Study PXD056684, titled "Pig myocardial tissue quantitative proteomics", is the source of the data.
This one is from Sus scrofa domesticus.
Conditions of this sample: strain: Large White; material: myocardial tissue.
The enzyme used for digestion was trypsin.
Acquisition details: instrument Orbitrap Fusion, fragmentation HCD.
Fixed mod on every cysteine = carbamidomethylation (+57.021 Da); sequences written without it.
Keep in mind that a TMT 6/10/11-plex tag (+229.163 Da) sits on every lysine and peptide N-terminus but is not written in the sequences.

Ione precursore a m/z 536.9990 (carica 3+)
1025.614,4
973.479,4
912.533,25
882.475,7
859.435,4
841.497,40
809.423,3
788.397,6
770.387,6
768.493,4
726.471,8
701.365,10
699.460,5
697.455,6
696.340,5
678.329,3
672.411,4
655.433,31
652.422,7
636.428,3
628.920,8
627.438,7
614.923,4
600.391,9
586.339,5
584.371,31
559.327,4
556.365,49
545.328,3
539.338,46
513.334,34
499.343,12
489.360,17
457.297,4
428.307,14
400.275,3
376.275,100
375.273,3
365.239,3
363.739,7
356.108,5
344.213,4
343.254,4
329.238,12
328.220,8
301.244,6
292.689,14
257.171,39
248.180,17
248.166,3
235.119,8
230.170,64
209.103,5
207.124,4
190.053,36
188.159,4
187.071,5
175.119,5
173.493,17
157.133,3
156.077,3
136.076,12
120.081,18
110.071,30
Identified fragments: 110.071 is H immonium, 187.071 is internal-AN(deam), 209.103 is internal-AH, 230.170 is cleaved tag, 257.171 is y2²⁺, 292.689 is y3²⁺, 301.244 is a1, 329.238 is b1, 376.275 is y1, 428.307 is b2, 499.343 is b3, 513.334 is y2, 556.365 is b4, 584.371 is y3, 627.438 is a5, 655.433 is b5, 697.455 is y4, 726.471 is b6, 768.493 is y5, 841.497 is b7, 912.533 is b8, 1025.614 is b9
Match: VVAGVAN(deam)ALAHK
Estimated confidence: very strong, 99%
Mods: deamidation on N7
Monoisotopic mass: 1607.9765 Da
Mass error: -0.8 ppm
Matched intensity: 62%
Bond coverage: 11 of 11
Observed mass: 1607.975 Da
Order not shown by the fragments: none